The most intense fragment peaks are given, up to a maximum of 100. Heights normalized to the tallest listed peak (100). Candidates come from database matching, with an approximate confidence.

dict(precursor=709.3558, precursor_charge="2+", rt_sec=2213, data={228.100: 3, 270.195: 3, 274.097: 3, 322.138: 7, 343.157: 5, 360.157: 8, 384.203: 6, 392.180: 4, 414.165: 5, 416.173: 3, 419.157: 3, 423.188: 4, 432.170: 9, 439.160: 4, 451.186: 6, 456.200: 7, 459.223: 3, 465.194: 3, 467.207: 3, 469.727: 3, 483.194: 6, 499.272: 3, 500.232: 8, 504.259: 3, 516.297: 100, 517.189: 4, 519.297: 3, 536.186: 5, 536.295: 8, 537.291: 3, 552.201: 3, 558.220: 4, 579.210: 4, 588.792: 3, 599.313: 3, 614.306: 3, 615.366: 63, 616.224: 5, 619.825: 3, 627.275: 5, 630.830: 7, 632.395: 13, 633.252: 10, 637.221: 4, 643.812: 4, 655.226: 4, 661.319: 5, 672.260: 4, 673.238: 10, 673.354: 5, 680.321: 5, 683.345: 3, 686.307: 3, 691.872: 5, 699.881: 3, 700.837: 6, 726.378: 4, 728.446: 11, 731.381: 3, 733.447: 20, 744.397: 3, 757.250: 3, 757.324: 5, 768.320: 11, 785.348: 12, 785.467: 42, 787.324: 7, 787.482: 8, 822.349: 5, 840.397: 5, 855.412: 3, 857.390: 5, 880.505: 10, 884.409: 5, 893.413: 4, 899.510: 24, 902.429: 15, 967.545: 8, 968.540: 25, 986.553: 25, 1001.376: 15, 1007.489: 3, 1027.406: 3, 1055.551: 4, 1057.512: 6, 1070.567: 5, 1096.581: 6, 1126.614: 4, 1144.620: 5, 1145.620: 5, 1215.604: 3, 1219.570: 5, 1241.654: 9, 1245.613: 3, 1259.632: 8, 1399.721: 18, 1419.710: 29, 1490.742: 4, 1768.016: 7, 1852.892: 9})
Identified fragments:
* 632.40 = y6
* 733.45 = y7
* 880.51 = y8
* 967.55 = y9
* 1096.58 = y10
* 1259.63 = y11
* 322.14 = b3
* 451.19 = b4
* 615.37 = y6-NH3
* 1241.65 = y11-H2O
* 768.32 = b7-H2O
* 423.19 = a4
* 700.84 = prec-NH3++
* 465.19 = int. ESFT
Best hit: TGYESFTASTIIK [fairly confident]
PTMs: none; Calculated mass: 1416.7137 Da; Precursor mass error: -11.7 ppm; Share of listed intensity explained: 21%; Bond coverage: 6 of 12; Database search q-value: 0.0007; From protein: ADP-dependent (S)-NAD(P)H-hydrate dehydratase (nnrD, A0A1J7BSB6); Location: 259-271; Residues whose order the peaks leave open: T1-G2, A8-K13

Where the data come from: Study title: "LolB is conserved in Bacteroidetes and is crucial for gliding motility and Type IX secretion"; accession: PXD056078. Material from Flavobacterium johnsoniae was analysed. The peptides come from proteins digested with trypsin. Data acquired on timsTOF Pro.